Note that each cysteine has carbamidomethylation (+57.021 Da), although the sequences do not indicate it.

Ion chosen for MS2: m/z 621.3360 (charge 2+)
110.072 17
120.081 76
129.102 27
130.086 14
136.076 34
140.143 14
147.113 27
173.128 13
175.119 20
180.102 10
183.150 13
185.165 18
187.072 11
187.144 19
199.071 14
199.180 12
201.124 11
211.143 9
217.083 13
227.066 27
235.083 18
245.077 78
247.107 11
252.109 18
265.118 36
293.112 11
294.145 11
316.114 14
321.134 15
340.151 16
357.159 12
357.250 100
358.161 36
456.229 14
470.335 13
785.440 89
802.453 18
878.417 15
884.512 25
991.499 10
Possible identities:
* EDLVGEELPLK | 0.99
Modified residues: none
Calculated mass: 1240.6551 Da
Explained intensity: 53%
Backbone bonds with an ion: 6 of 10
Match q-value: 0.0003
Protein's organism: Synechococcus sp.
Observed mass: 1240.657 Da
Stretches of unproven order: E1-D2, G5-E7, P9-L10
Fragment annotation:
ion	m/z
y1 +K	147.113
y3 +PL	357.250
y4 +L	470.335
y7 +GEE	785.440
y8 +V	884.512
b2 +ED	245.077
b3 +L	358.161
y1-H2O	129.102
y1-NH3	130.086
b2-H2O	227.066
b3-H2O	340.151
a2	217.083
int. LP-CO	183.150
int. GE	187.072
int. LP	211.143
int. GEE	316.114

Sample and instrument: The analysed material came from Synechococcus elongatus PCC 7942 = FACHB-805. Experimental condition: strain: PCC 7942; material: cells; genotype: sucrose export strain (CscB-SPS); extract: streptavidin-enriched biotinylated proteins; comparison: RpaA-APEX2 bait versus parent strain without fusion. Enzyme used for proteolysis: trypsin. Instrument used: Q Exactive. These are deconvoluted peaks, so an ion of higher charge, the precursor included, can appear at its 1+ m/z.